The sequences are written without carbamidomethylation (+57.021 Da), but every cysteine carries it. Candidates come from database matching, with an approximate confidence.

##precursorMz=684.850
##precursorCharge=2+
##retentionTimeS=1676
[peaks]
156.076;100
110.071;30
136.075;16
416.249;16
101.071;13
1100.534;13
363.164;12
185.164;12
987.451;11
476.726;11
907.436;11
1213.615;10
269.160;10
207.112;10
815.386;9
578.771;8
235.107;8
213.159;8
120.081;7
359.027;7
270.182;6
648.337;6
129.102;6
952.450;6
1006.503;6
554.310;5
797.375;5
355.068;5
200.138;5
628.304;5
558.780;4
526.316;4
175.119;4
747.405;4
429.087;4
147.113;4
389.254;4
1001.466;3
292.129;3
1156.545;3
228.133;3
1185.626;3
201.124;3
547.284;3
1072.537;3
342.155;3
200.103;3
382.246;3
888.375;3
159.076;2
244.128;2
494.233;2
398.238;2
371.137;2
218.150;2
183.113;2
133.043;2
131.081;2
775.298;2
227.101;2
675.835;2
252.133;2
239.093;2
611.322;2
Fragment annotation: [(156.076, "y1 +H"), (269.160, "y2 +I"), (382.246, "y3 +L"), (815.386, "y8"), (952.450, "y9 +H"), (476.726, "y9^2+"), (1156.545, "y11 +GF"), (578.771, "y11^2+"), (628.304, "y12^2+ +V"), (213.159, "b2 +IV"), (270.182, "b3 +G"), (554.310, "b5 +FH"), (611.322, "b6 +G"), (987.451, "b10"), (494.233, "b10^2+"), (1100.534, "b11 +L"), (1213.615, "b12 +I"), (797.375, "y8-H2O"), (185.164, "a2"), (526.316, "a5"), (1072.537, "a11"), (1185.626, "a12"), (675.835, "prec-H2O^2+"), (342.155, "internal GFH"), (110.071, "imm. H"), (120.081, "imm. F")]
Call: IVGFHGSSSDLIH (prob. 99%)
Residues the ladder does not order: S7-D10

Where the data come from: Origin (species): Arabidopsis thaliana. The sample: material: anthers; time: flower stage 12-15; genotype: QQS overexpression (35S:QQS-GFP); extract: anti-GFP immunoprecipitation. Digestion protease: trypsin. Fragmentation: HCD; instrument: LTQ.